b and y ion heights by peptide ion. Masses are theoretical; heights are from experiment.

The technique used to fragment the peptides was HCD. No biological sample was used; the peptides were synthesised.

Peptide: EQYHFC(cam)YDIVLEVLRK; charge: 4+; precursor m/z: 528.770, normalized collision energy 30
147.113	285	y1
258.187	45	y4^2
379.250	473	y6^2
416.298	274	y3
428.784	464	y7^2
485.326	302	y8^2
515.366	359	y4
542.840	514	y9^2
564.636	160	y13^3
618.991	368	y14^3
624.372	317	y10^2
644.409	822	y5
757.493	999	y6
777.921	261	y12^2
856.561	287	y7
1143.420	74	b8

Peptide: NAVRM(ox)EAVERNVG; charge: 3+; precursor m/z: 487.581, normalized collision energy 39
175.108	60	y2
186.087	279	b2
285.156	66	b3
441.257	47	b4
445.252	336	y4
574.294	954	y5
586.796	67	b10^2
588.793	91	y10^2
638.327	262	y11^2
643.817	35	b11^2
673.363	999	y6
673.846	77	y12^2
717.335	90	b6
744.400	242	y7
788.372	71	b7
873.442	130	y8

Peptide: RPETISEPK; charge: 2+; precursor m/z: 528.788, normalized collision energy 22
147.113	12	y1
244.166	999	y2
254.161	49	b2
383.204	31	b3
407.209	10	b7^2
455.735	12	b8^2
460.240	12	y4
597.336	18	b5
674.372	17	y6
684.367	22	b6
803.415	25	y7
813.410	727	b7
900.467	37	y8

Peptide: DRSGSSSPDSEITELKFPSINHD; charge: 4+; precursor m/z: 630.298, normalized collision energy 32
134.045	371	y1
252.114	47	b5^2
271.104	275	y2
272.135	32	b2
295.630	10	b6^2
339.146	19	b7^2
341.661	109	y6^2
359.167	22	b3
385.147	182	y3
415.196	78	y7^2
416.189	66	b4
434.223	25	y11^3
445.186	26	b9^2
479.243	51	y8^2
488.702	36	b10^2
498.231	37	y4
503.221	179	b5
535.785	85	y9^2
553.223	20	b11^2
585.263	83	y5
590.253	362	b6
600.306	47	y10^2
614.635	344	y16^3
643.646	15	y17^3
650.830	277	y11^2
660.289	94	b13^2
677.285	999	b7
682.315	610	y6
707.372	154	y12^2
771.894	53	y13^2
815.410	153	y14^2
829.384	299	y7
872.923	126	y15^2
889.365	103	b9
921.449	169	y16^2
957.479	101	y8
976.397	25	b10
1070.563	54	y9
1105.439	81	b11
1199.605	19	y10
1300.653	49	y11

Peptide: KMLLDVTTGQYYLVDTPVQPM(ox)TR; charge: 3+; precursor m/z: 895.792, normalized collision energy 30
175.119	89	y1
373.227	53	b3
422.721	279	y7^2
473.245	150	y8^2
486.311	66	b4
520.255	690	y4
544.294	84	b10^2
601.338	117	b5
625.826	250	b11^2
648.313	201	y5
700.406	156	b6
707.358	186	b12^2
747.382	130	y6
763.900	65	b13^2
801.454	100	b7
844.435	999	y7
863.927	49	y14^2
902.502	72	b8
945.482	357	y8
959.523	76	b9
1060.509	641	y9
1087.582	397	b10
1159.578	342	y10
1205.605	46	b21^2
1250.645	414	b11
1272.662	97	y11
1413.708	179	b12
1435.725	41	y12
1526.792	113	b13
1625.861	38	b14

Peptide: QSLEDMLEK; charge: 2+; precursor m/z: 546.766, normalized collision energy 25
147.113	416	y1
216.098	182	b2
276.155	329	y2
329.182	68	b3
382.678	26	y6^2
389.239	219	y3
439.220	290	y7^2
458.225	15	b4
482.736	29	y8^2
520.280	426	y4
573.251	15	b5
635.307	999	y5
764.349	883	y6
877.434	466	y7
946.419	16	b8
964.466	223	y8